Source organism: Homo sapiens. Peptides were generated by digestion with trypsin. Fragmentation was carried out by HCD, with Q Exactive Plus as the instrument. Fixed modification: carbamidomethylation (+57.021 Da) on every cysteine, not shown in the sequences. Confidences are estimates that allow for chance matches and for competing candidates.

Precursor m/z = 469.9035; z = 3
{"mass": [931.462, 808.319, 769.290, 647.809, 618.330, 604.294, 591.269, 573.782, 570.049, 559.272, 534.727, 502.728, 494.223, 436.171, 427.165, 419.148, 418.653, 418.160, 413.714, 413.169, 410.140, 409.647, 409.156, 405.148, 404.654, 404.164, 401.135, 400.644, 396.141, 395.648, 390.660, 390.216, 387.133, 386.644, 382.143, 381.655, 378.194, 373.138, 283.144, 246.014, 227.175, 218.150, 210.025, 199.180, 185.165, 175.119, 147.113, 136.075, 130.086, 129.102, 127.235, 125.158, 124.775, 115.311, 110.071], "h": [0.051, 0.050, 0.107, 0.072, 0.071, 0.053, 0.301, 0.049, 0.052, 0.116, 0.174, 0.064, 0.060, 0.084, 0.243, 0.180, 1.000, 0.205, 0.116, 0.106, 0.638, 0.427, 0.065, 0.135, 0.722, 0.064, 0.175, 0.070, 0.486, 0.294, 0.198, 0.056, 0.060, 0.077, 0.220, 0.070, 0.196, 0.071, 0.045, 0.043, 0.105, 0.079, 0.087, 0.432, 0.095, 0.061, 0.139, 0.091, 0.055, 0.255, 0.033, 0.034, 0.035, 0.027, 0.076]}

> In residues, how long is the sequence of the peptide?
12 amino acid residues.

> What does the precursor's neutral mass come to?
It is 1406.689 Da, since (m/z − 1.00728) × 3 gives that value.

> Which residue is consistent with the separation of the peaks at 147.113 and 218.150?
The match is alanine (A): gap 71.037, residue mass 71.037.

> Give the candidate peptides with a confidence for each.
LLLGNKCDM(+15.99)EAK, probability 0.99

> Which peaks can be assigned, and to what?
199.180 a2+; 591.269 y10++; 129.102 y1-H2O+; 534.727 y9++; 147.113 y1+; 559.272 y10-CH4SO++; 769.290 y6+; 227.175 b2+; 218.150 y2+; 647.809 y11++; 502.728 y9-CH4SO++; 494.223 y4+; 130.086 y1-NH3+

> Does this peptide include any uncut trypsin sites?
Uncut after K6; total 1.

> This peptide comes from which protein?
Ras-related protein Rab-13 (RAB13, P51153), residues 117 to 128.